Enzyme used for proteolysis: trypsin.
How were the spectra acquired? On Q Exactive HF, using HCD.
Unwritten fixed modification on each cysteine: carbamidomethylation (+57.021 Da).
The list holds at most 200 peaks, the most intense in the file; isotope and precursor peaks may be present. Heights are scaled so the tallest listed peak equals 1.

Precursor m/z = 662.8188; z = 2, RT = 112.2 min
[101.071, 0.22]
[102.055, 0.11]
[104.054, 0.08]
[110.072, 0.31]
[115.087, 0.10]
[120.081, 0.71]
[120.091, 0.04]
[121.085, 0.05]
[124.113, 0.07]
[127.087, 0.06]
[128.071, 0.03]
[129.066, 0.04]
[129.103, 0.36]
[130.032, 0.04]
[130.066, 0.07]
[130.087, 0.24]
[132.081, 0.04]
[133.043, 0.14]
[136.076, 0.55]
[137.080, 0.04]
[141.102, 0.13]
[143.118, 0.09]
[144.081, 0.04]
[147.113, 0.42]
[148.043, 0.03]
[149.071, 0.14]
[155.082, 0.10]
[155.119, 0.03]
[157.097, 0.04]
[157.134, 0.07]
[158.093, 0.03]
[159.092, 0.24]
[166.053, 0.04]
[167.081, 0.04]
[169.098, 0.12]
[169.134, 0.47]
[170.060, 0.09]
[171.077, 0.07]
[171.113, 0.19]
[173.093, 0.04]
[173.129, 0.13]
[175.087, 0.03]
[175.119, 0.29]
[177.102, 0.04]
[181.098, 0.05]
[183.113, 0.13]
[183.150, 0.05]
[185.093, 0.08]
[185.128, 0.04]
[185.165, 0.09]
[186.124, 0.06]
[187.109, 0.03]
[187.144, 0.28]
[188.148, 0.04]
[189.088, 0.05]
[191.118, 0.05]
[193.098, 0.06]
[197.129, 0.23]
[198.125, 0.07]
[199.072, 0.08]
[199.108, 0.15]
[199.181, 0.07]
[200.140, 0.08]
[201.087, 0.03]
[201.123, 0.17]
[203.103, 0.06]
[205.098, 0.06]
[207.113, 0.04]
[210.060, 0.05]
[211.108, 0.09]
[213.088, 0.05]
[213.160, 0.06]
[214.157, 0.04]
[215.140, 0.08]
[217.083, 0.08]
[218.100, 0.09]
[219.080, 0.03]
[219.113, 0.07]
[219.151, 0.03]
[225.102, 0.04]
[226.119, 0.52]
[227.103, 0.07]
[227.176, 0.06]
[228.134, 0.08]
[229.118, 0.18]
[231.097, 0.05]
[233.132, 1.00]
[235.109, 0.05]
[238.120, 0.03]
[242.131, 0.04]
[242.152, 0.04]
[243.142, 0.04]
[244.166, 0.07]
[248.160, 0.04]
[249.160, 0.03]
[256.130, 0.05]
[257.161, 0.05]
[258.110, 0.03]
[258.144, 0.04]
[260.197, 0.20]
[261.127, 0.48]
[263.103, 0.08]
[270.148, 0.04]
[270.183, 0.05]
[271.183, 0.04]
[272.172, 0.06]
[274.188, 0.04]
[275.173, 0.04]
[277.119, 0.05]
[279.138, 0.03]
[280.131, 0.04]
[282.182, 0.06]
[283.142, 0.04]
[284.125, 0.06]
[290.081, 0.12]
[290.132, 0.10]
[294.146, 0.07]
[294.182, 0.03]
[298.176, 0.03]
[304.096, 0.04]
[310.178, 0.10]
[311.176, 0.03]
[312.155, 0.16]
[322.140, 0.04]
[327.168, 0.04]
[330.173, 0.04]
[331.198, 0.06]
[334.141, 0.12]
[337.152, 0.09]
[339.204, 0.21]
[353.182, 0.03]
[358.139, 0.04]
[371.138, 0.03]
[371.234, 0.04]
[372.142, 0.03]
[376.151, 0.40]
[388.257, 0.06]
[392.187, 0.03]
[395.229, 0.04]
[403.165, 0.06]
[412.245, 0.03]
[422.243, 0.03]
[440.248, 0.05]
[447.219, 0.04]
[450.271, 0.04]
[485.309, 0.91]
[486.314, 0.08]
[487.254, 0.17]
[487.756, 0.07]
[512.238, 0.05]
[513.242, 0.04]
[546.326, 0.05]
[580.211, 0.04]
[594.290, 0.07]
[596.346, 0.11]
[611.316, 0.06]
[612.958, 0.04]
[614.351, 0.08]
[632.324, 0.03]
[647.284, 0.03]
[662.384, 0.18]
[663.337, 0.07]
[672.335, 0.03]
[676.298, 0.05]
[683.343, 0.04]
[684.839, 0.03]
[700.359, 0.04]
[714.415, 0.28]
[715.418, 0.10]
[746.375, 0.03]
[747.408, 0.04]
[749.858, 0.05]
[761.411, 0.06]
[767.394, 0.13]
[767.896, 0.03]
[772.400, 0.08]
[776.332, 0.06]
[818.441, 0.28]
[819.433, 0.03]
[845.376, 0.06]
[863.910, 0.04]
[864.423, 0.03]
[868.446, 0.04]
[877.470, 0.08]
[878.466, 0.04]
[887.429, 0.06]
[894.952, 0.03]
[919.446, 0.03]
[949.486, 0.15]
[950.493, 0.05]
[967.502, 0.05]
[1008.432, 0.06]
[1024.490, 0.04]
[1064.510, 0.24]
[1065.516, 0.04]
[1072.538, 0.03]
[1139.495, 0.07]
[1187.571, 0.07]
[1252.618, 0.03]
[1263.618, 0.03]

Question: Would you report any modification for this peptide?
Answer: Reportable modification: yes; oxidation on M1.

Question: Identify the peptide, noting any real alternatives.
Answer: M(ox)LDMGFEPQIK
Reliability: firm

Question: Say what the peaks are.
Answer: 233.13 a(2), 485.31 y(4), 120.08 imm F, 261.13 b(2), 147.11 y(1), 376.15 b(3), 129.10 y(1)-H2O, 818.44 y(7), 130.09 y(1)-NH3, 1064.51 y(9), 197.13 b(2)-CH4SO, 101.07 imm Q, 339.20 internal PQI, 260.20 y(2), 312.16 b(3)-CH4SO, 949.49 y(8), 334.14 internal GFE, 596.35 y(5)-H2O, 102.06 imm E, 614.35 y(5), 104.05 imm M, 486.31 y(4) M+1, 388.26 y(3), 776.33 b(7)-CH4SO, 121.09 imm F M+1, 950.49 y(8) M+1, 1065.52 y(9) M+1, 304.10 internal DMG, 647.28 b(6)-CH4SO
Further peaks fit a co-eluting peptide: TPGPTPAIIDHDSTFYVR (3+, m/z 663.00): 175.12 y(1), 199.11 b(2), 256.13 b(3), 274.19 y(2), 353.18 b(4), 772.40 y(6), 887.43 y(7), 1024.49 y(8)